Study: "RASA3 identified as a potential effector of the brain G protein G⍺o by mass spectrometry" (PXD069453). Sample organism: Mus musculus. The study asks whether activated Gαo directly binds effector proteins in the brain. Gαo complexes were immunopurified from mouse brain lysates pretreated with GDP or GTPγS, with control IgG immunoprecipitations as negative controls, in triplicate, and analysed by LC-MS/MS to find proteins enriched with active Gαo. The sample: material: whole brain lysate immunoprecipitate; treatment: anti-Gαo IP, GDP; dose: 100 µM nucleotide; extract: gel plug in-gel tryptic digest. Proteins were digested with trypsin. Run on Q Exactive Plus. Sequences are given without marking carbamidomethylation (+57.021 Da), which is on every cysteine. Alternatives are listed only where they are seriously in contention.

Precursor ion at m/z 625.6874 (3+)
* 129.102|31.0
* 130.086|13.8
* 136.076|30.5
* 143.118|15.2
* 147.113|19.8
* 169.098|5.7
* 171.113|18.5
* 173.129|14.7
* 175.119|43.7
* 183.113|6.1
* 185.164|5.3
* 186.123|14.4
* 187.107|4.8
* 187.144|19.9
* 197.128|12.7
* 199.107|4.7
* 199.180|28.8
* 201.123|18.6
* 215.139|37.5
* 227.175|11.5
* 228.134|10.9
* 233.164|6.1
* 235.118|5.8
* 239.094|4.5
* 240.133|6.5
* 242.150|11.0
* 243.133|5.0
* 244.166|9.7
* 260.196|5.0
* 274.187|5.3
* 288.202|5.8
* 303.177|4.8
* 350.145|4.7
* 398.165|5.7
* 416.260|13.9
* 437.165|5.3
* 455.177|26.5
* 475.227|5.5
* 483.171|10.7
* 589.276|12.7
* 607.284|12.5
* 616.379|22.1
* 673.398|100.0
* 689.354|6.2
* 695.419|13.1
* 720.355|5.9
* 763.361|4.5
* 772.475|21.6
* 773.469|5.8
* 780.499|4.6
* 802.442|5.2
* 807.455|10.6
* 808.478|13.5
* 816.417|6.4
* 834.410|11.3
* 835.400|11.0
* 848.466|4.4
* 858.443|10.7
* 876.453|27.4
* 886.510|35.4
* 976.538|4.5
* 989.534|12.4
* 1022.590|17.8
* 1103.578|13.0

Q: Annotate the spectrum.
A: 175.119 [y1 +R], 303.177 [y2 +Q], 416.260 [y3 +L], 616.379 [y5 +SL], 673.398 [y6 +G], 772.475 [y7 +V], 886.510 [y8 +N], 171.113 [b2 +GL], 763.361 [b8], 876.453 [b9 +L], 989.534 [b10 +I], 1103.578 [b11 +N], 858.443 [b9-H2O], 143.118 [a2], 848.466 [a9], 350.145 [internal-PHN(deam)], 607.284 [internal-PHN(deam)GSL]

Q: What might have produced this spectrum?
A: GLVPHN(deam)GSLINVGSLLQR
Match probability: 90%

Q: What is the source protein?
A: Cell cycle and apoptosis regulator protein 2 (Ccar2, Q8VDP4), residues 800 to 817.

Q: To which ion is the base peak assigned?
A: The identity of the m/z 673.398 peak is y6: the last 6 residues (GSLLQR), charge 1+.

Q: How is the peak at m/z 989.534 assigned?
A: The signal at m/z 989.534 is annotated b10: the first 10 residues (GLVPHNGSLI), charge 1+.